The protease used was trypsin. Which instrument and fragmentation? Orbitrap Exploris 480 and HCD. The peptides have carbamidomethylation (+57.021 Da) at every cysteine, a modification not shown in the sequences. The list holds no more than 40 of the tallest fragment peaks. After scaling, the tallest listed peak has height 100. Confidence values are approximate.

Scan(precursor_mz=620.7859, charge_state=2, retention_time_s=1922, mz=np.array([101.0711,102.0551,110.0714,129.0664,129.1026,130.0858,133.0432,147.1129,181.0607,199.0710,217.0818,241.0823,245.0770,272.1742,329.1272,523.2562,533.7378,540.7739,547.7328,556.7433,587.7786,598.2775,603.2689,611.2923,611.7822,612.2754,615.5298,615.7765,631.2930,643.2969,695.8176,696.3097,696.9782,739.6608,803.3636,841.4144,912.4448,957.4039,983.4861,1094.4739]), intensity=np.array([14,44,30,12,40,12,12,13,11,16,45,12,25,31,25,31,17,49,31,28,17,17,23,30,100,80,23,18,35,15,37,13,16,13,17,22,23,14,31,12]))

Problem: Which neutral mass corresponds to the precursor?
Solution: Evaluating 2 × (m/z − 1.00728) gives 1239.557 Da.

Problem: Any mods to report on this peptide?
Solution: The answer is no.

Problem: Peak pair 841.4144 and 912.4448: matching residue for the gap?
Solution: With a residue mass of 71.0371, alanine (A) matches the gap of 71.0304.

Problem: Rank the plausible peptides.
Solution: CPAASRPGCHK, probability 99%

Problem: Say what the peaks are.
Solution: 110.0714 imm H, 129.1026 y1-H2O+, 130.0858 y1-NH3+, 133.0432 a1+, 147.1129 y1+, 329.1272 b3+, 540.7739 y10++, 547.7328 b10++, 598.2775 y5+, 611.7822 precursor-H2O++, 612.2754 precursor-NH3++, 643.2969 b6+, 841.4144 y7+, 912.4448 y8+, 957.4039 b9+, 983.4861 y9+, 1094.4739 b10+

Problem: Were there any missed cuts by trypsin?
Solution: The peptide contains none.

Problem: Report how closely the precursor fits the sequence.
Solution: Theoretical m/z = 620.7873, thus error = -2.3 ppm.

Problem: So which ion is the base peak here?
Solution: Peak at m/z 611.7822, assigned precursor-H2O++: the whole peptide after loss of water.

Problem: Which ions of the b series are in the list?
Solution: b3, b6, b9 and b10.